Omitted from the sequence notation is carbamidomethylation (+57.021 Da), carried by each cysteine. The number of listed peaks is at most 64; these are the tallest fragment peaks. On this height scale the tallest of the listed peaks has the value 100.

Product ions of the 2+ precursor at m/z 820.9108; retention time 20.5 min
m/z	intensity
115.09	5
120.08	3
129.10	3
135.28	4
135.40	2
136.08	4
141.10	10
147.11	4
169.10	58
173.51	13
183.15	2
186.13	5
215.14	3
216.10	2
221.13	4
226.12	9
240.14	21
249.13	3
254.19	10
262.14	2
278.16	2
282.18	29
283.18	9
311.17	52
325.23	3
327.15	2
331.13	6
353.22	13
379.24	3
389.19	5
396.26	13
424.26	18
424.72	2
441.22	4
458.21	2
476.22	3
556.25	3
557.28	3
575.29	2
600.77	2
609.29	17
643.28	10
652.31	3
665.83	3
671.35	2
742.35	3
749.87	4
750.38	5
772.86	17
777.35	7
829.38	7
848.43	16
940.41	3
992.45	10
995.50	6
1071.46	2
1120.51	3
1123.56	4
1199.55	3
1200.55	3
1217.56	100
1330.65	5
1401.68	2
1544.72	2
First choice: AAPAIPQYSVSDYMK 99%
Elemental formula: C74H113N17O23S; Calculated monoisotopic mass: 1639.7916 Da; Precursor error: +9.4 ppm; Intensity explained: 77%; Bonds covered: 13 of 14; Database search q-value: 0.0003; Protein match: Mitochondrial phosphate carrier protein (MIR1, P23641); Precursor neutral mass: 1639.807 Da; Order not shown by the fragments: none
Peak labels: 1217.56 = y10, 169.10 = internal AP, 311.17 = b4, 282.18 = internal PAI, 240.14 = b3, 424.26 = b5, 609.29 = y10++, 396.26 = a5, 353.22 = internal APAI, 992.45 = y8, 141.10 = internal AP-CO, 643.28 = y5, 226.12 = internal PQ, 283.18 = a4, 829.38 = y7, 389.19 = internal PQY, 1330.65 = y11, 115.09 = a2, 750.38 = y13++ isotope, 147.11 = y1, 136.08 = Imm-Y, 749.87 = y13++, 441.22 = y3, 476.22 = internal PQYS, 665.83 = y11++, 742.35 = y6, 129.10 = y1-H2O, 1200.55 = y10-H2O isotope, 1199.55 = y10-H2O, 1120.51 = y9, 379.24 = internal PAIP, 556.25 = y4, 575.29 = internal PQYSV, 1401.68 = y12, 278.16 = y2, 600.77 = y10-NH3++

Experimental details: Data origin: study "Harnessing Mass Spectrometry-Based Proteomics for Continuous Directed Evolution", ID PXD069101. Species of origin: Saccharomyces cerevisiae. Yeast OrthoRep populations carrying the Arabidopsis methionine synthases AtMS1 or AtMS2 were continuously evolved under rising selenomethionine in methionine-free medium. Label-free untargeted proteomics compared evolved with unevolved (starter) populations of each enzyme to assess target enzyme abundance and host methionine metabolic adaptation. Proteins were cut into peptides with trypsin. Fragmentation = HCD.